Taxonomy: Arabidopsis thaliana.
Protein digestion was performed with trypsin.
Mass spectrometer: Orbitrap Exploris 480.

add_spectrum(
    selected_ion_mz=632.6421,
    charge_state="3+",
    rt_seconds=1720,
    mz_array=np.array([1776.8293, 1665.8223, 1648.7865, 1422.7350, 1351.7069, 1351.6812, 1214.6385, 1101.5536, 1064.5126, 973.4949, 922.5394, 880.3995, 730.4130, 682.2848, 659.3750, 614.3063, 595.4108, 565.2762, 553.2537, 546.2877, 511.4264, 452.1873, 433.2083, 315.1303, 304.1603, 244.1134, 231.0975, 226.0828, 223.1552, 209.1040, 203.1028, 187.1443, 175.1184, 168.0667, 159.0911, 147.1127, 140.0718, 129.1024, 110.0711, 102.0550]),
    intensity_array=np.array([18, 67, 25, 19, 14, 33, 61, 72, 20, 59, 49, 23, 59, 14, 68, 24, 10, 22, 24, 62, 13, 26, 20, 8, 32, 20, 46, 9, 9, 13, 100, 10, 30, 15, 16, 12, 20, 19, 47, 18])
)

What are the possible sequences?
TENEAHIQNEALLEER (prob. 0.99)

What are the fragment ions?
102.0550 immonium E | 110.0711 immonium H | 175.1184 y(1) | 203.1028 a(2) | 209.1040 int. AH | 231.0975 b(2) | 304.1603 y(2) | 315.1303 int. NEA | 433.2083 y(3) | 452.1873 int. NEAH | 546.2877 y(4) | 659.3750 y(5) | 682.2848 b(6) | 730.4130 y(6) | 973.4949 y(8) | 1101.5536 y(9) | 1214.6385 y(10) | 1351.7069 y(11) | 1422.7350 y(12) | 1648.7865 y(14)-NH3 | 1665.8223 y(14) | 1776.8293 y(15)-H2O

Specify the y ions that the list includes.
y1, y2, y3, y4, y5, y6, y8, y9, y10, y11, y12 and y14.

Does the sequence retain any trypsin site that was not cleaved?
Zero missed sites.

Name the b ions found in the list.
b2 and b6.